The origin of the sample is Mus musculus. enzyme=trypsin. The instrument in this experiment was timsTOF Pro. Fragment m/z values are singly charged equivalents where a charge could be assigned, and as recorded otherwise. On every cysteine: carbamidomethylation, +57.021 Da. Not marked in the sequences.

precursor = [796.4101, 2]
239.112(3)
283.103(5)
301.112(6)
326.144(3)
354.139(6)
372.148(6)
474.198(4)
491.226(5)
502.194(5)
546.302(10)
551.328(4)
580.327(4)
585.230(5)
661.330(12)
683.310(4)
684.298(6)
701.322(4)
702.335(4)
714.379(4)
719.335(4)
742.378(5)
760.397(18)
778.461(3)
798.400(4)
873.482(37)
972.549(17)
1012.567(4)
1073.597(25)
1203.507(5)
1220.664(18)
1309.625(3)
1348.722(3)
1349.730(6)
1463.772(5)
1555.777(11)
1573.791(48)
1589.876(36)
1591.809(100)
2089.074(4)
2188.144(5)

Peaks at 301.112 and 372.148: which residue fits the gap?
Peak-to-peak difference 71.036; matches alanine (A), residue mass 71.037.

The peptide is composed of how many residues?
14 amino acid residues.

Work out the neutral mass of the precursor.
1590.806 Da = 2 × (m/z − 1.00728).

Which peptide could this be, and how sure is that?
ENGAFTVLVDHYVK
ID confidence: 99%
Alternatives: none close

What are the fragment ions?
- 283.103: b3-H2O
- 301.112: b3
- 354.139: b4-H2O
- 372.148: b4
- 502.194: b5-NH3
- 546.302: y4
- 661.330: y5
- 701.322: b7-H2O
- 719.335: b7
- 760.397: y6
- 873.482: y7
- 972.549: y8
- 1073.597: y9
- 1220.664: y10
- 1348.722: y12
- 1591.809: parent